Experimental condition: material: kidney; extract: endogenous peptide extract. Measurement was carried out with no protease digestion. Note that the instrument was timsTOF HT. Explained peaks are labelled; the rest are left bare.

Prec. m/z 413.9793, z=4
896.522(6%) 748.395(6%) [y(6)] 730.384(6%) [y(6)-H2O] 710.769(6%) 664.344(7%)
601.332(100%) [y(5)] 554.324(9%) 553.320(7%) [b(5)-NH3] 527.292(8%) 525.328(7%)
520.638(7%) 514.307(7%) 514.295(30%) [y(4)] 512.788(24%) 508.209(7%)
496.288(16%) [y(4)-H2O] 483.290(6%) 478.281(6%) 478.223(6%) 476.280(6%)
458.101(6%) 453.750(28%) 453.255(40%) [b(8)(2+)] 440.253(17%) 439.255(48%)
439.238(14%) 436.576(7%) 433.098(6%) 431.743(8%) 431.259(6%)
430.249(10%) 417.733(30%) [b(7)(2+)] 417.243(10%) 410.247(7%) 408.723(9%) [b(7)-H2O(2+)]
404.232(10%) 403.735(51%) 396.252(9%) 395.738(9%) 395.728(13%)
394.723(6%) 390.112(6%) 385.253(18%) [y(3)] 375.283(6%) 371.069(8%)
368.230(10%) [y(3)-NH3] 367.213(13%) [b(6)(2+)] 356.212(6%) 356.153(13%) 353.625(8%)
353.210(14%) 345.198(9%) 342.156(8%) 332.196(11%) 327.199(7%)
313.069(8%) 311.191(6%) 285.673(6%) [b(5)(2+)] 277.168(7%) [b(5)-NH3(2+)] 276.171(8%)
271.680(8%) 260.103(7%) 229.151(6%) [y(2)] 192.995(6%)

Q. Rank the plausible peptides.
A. {"ARVRSYTAFSERPL": "99%"}

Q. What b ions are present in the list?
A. b5, b6, b7 and b8.

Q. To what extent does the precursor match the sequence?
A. That is an error of +5.2 ppm, since the calculated m/z is 413.9771.

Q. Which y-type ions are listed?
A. y2, y3, y4, y5 and y6.